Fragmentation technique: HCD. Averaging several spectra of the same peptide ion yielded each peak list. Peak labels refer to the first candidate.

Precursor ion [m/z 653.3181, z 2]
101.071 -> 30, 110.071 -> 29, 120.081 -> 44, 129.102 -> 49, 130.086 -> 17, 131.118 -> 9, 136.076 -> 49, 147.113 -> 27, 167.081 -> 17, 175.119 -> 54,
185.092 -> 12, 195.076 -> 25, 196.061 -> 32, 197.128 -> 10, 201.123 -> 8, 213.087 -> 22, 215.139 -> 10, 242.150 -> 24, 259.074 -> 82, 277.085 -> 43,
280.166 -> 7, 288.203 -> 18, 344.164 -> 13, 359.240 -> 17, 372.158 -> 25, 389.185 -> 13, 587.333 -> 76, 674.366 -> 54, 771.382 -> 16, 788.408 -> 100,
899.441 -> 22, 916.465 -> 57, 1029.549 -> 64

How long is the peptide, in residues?
11 amino acid residues.

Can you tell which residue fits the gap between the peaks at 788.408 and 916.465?
The spacing comes out at 128.057. That corresponds to glutamine (Q), residue mass 128.059.

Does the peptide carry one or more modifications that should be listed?
Yes. The peptide carries the following: oxidation on M2.

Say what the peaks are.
{"imm. Q": 101.071, "internal SP-H2O": 167.081, "y1": 175.119, "internal SP": 185.092, "b2-CH4SO": 213.087, "internal LQ": 242.150, "b2-H2O": 259.074, "b2": 277.085, "y2": 288.203, "y3": 359.240, "b3-H2O": 372.158, "internal M[Oxidation]LQ": 389.185, "y5": 587.333, "y6": 674.366, "y7-NH3": 771.382, "y7": 788.408, "y8-NH3": 899.441, "y8": 916.465, "y9": 1029.549}

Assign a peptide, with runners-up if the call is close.
- EM[Oxidation]LQNSPMALR, probability 0.99

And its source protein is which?
1,4-dihydroxy-2-naphthoyl-CoA synthase (menB, P0ABU0), residues 220 to 230.

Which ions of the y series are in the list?
y1, y2, y3, y5, y6, y7, y8 and y9.